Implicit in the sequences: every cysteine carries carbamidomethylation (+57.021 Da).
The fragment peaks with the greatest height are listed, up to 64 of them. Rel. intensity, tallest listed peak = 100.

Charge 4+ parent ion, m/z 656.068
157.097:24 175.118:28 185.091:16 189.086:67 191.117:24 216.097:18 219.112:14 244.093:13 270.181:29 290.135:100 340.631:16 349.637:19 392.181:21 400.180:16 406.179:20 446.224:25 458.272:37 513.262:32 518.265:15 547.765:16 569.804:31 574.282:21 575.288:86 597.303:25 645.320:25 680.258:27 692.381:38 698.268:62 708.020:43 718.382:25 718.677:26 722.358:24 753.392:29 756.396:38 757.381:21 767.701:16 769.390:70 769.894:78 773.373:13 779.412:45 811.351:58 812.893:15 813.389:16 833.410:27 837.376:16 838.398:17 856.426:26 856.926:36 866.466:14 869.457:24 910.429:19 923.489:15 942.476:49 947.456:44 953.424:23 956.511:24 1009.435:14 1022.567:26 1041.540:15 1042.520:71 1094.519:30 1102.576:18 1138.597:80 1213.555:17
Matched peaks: no assignments
What it could be: unidentified
Observed mass: 2620.243 Da

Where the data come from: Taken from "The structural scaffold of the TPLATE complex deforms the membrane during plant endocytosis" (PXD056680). The sample originates from Arabidopsis thaliana. Peptides were produced with trypsin as the protease.